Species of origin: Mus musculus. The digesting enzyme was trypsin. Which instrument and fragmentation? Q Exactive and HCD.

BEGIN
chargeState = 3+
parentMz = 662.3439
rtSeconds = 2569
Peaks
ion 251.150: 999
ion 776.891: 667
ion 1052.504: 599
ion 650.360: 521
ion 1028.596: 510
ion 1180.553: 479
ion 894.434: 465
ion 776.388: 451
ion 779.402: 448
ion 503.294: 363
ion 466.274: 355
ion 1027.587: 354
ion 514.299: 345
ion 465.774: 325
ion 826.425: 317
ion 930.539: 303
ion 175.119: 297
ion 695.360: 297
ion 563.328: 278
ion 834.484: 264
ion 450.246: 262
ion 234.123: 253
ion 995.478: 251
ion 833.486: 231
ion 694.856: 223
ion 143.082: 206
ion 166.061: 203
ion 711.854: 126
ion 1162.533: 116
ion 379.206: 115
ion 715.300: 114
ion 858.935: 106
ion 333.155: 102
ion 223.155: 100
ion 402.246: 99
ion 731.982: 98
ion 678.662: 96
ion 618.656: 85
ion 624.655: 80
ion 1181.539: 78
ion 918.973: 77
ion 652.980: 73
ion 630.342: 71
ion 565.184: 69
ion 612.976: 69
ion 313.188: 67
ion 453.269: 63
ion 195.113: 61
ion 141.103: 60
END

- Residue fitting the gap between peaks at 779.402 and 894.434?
  gap=115.032; residue=aspartate (D); residue mass=115.027

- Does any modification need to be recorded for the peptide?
  Yes. Mods: a diglycine remnant of ubiquitin on K6.

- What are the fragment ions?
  [(175.119, "y1 +R"), (402.246, "y3 +LN"), (503.294, "y4 +T"), (650.360, "y5 +F"), (779.402, "y6 +E"), (894.434, "y7 +D"), (995.478, "y8 +T"), (1052.504, "y9 +G"), (1180.553, "y11 +GA"), (711.854, "y12^2+ +K[GG]"), (251.150, "b2 +LH"), (379.206, "b3 +Q"), (450.246, "b4 +A"), (563.328, "b5 +L"), (1162.533, "y11-H2O"), (858.935, "y15-H2O^2+"), (223.155, "a2"), (313.188, "internal QAL")]

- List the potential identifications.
  LHQALK[GG]GAGTDEFTLNR
Probability correct: 99%

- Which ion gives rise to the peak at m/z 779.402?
  The peak at m/z 779.402 belongs to y6, i.e. the last 6 residues (EFTLNR), charge 1+.